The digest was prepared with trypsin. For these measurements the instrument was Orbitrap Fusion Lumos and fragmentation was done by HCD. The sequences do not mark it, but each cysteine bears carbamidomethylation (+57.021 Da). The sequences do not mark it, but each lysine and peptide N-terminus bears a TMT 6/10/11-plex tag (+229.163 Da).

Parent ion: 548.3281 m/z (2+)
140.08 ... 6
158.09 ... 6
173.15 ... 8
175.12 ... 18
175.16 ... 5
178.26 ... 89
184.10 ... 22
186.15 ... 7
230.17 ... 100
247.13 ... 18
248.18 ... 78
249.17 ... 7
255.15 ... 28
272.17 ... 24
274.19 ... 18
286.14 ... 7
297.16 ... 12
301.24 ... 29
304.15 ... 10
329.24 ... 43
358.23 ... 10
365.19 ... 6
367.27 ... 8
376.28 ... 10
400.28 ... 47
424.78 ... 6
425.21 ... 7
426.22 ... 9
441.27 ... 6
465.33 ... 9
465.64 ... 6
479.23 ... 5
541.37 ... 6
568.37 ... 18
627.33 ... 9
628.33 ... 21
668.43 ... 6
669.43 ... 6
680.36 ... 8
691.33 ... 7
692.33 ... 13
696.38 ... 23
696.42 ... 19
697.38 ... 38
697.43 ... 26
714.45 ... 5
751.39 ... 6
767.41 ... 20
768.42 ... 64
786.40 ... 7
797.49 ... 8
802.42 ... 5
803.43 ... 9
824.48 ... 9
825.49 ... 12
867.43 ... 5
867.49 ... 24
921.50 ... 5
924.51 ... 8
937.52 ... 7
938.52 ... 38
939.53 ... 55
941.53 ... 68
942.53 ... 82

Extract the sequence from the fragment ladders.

Converting the precursor at m/z 548.3281 (2+) to neutral mass gives 1094.642 Da.

y ladder, read from the C-terminal end, beginning with water plus a proton (19.018):
y1 175.12: +156.10 = R
y2 272.17: +97.05 = P
y? 696.38: +424.21 = a gap, left open
y? 767.41: +71.03 = A
From the last y ion to the whole peptide (MH+): 328.24 = V with the terminal +229.16

The b ions, taken from the N-terminus, build up from a proton (1.007):
b1 329.24: +328.23 = V with the terminal +229.16
b2 400.28: +71.04 = A
b4 568.37: +168.09 = maybe A + P; order not shown
b5 696.42: +128.05 = Q
b6 824.48: +128.06 = Q
MH+ less water exceeds the last b ion by 253.16, corresponding to maybe P + R; order not shown

That gives VA<gap 168.09>QQPR; these steps do not settle the rest.

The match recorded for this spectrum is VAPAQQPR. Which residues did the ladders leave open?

- PA: calculated 168.090, observed 168.09
The whole peptide comes to 1094.640 Da, against 1094.642 measured.

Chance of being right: 0.99
Annotation:
y1 +R: 175.12
y2 +P: 272.17
y6: 696.38
y7 +A: 767.41
b1 +V: 329.24
b2 +A: 400.28
b4 +PA: 568.37
b5 +Q: 696.42
b6 +Q: 824.48
y1-17: 158.09
y2-17: 255.15
a1: 301.24
a5: 668.43
internal PAQ: 297.16
internal PAQQ: 425.21
cleaved tag: 230.17